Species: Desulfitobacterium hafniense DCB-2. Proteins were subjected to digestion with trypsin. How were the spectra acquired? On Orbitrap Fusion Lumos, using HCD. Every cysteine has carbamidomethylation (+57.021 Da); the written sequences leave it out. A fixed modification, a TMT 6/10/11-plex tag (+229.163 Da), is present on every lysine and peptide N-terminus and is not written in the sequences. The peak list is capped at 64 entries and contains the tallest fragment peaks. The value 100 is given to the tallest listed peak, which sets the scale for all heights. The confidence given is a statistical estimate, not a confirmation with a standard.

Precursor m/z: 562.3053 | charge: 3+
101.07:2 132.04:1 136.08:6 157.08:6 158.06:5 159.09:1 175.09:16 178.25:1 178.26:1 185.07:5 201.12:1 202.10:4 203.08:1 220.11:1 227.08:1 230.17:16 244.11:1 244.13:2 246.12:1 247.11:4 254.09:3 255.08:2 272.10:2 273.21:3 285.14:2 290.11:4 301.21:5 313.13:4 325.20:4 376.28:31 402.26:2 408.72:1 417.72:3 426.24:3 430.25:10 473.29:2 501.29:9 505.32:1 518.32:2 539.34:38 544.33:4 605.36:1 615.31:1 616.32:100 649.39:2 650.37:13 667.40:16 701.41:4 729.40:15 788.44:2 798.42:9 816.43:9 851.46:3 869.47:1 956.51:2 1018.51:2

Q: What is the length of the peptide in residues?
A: Residues: 10.

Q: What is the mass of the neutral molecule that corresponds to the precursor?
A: 1683.894 Da. Working: subtract the proton mass 1.00728 from the m/z, then multiply by 3.

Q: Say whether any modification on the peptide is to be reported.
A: Yes, it carries oxidation on W7.

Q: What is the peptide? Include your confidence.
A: AEADISW[+15.9949]QYK
Posterior probability: 90%

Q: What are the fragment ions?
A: 101.07 imm Q, 136.08 imm Y, 159.09 imm W, 201.12 int(IS), 230.17 tag ion, 272.10 int(SW[+15.9949]-H2O), 273.21 a1, 290.11 int(SW[+15.9949]), 301.21 b1, 376.28 y1, 402.26 a2, 430.25 b2, 473.29 a3, 501.29 b3, 539.34 y2, 616.32 b4, 649.39 y3-H2O, 650.37 y3-NH3, 667.40 y3, 701.41 a5, 729.40 b5, 788.44 a6, 798.42 b6-H2O, 816.43 b6, 851.46 y4-H2O, 869.47 y4, 956.51 y5, 1018.51 b7